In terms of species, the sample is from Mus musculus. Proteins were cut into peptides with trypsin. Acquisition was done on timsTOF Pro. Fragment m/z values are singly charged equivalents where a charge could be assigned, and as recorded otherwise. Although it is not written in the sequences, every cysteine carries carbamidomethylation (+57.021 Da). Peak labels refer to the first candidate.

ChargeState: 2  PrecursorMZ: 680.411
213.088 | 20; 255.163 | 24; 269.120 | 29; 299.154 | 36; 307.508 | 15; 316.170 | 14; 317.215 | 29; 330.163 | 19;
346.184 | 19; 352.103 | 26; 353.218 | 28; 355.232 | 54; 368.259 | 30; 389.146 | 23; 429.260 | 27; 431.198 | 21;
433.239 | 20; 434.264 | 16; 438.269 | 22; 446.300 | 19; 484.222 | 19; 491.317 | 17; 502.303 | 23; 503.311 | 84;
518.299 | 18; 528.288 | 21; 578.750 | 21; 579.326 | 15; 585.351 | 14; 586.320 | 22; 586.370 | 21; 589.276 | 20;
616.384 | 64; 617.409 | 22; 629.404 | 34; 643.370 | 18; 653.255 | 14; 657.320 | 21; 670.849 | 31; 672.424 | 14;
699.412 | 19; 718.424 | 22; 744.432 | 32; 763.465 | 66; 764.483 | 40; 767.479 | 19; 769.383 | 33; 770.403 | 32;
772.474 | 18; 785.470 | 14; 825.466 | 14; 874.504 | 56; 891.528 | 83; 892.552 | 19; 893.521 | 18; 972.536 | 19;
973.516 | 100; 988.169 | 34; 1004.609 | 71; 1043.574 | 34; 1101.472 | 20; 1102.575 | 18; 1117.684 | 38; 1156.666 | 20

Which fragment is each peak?
ion	m/z
y5	503.311
y8	891.528
y9	1004.609
y7	763.465
y8-NH3	874.504
int(LLQ)	355.232
y10	1117.684
b6	744.432
y4-NH3	429.260
int(LLQF)	502.303
y4	446.300

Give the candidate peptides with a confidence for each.
EILLQFIGVTVK, probability 0.99

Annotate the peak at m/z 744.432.
Ion: b6. m/z: 744.432. Corresponds to the first 6 residues (EILLQF), charge 1+.